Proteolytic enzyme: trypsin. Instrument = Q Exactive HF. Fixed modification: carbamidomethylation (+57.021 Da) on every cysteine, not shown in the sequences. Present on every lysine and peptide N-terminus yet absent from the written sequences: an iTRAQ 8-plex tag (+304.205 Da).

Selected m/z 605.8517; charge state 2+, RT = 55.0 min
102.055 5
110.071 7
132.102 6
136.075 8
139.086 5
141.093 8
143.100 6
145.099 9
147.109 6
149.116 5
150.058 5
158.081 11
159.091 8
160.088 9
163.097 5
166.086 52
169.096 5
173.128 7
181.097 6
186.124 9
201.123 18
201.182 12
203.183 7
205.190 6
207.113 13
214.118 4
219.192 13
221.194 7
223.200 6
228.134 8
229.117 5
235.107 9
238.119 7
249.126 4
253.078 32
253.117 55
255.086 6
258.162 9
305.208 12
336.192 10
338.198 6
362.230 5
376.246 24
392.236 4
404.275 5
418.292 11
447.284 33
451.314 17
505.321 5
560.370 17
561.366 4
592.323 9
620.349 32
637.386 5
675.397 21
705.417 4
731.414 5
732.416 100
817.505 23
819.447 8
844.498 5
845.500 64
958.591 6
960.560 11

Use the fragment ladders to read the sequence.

The precursor m/z of 605.8517 at charge 2+ translates to a neutral mass of 1209.689 Da.

Starting from a proton (1.007), the b series reads from the N-terminus:
b1 376.246: +375.239 = A with the terminal +304.21
b2 447.284: +71.038 = A
b3 560.370: +113.086 = L/I
b4 675.397: +115.027 = D
b5 732.416: +57.019 = G
b6 845.500: +113.084 = L/I
b7 958.591: +113.091 = L/I
Step from the last b ion to MH+ less water: 234.09 = a mass that would fit A + Y, or F + S, or H + P

So far the sequence reads AALDGLL[234.09 Da], with masses in place of the unread parts. L stands for leucine or isoleucine, which have the same mass.

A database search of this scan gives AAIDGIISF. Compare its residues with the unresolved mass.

SF weighs 234.100, for the gap of 234.09.
Total: 1209.691 Da calculated, 1209.689 Da from the precursor.

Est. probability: 99%
Peak labels:
166.086,y1
173.128,IS-CO internal
201.123,IS internal
229.117,ID internal
235.107,y2-H2O
253.117,y2
376.246,b1
447.284,b2
560.370,b3
675.397,b4
732.416,b5
817.505,a6
845.500,b6
958.591,b7